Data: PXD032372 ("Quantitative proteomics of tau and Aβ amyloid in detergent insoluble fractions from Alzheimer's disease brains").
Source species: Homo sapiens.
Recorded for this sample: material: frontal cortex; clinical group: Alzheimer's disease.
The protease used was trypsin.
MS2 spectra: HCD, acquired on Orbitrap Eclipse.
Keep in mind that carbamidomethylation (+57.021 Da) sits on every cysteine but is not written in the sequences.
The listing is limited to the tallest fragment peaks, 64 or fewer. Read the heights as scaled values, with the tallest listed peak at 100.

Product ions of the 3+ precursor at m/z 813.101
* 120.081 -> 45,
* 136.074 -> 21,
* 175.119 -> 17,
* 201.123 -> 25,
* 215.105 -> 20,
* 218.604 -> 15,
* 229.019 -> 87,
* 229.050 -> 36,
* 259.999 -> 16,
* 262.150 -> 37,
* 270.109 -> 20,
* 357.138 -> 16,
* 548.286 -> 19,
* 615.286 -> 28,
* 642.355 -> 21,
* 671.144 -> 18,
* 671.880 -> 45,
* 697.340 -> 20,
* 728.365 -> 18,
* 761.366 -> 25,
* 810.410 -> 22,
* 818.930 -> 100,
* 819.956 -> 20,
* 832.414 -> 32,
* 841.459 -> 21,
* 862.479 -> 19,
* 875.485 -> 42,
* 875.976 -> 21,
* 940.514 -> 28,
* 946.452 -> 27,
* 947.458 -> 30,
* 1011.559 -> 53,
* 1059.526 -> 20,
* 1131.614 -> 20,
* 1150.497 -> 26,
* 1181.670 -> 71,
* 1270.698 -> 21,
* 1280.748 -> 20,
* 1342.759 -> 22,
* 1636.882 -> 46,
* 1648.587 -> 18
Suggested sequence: VDLSSSVLPGDSVGLAVILHTDSR
Match probability: 99%
Theoretical neutral mass: 2436.2860 Da; Share of listed intensity explained: 46%; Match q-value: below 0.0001; Protein's organism: Homo sapiens
Fragment matches:
* 120.081 -> 45 (none),
* 136.074 -> 21 (none),
* 175.119 -> 17 (y1),
* 201.123 -> 25 (int(LS)),
* 215.105 -> 20 (b2),
* 218.604 -> 15 (none),
* 229.019 -> 87 (none),
* 229.050 -> 36 (none),
* 259.999 -> 16 (none),
* 262.150 -> 37 (y2),
* 270.109 -> 20 (int(PGD)),
* 357.138 -> 16 (none),
* 548.286 -> 19 (none),
* 615.286 -> 28 (y5),
* 642.355 -> 21 (none),
* 671.144 -> 18 (none),
* 671.880 -> 45 (none),
* 697.340 -> 20 (none),
* 728.365 -> 18 (y6),
* 761.366 -> 25 (none),
* 810.410 -> 22 (y16-NH3^2+),
* 818.930 -> 100 (y16^2+),
* 819.956 -> 20 (none),
* 832.414 -> 32 (none),
* 841.459 -> 21 (y7),
* 862.479 -> 19 (none),
* 875.485 -> 42 (y17^2+),
* 875.976 -> 21 (none),
* 940.514 -> 28 (y8),
* 946.452 -> 27 (none),
* 947.458 -> 30 (none),
* 1011.559 -> 53 (y9),
* 1059.526 -> 20 (none),
* 1131.614 -> 20 (none),
* 1150.497 -> 26 (none),
* 1181.670 -> 71 (y11),
* 1270.698 -> 21 (none),
* 1280.748 -> 20 (y12),
* 1342.759 -> 22 (none),
* 1636.882 -> 46 (y16),
* 1648.587 -> 18 (none)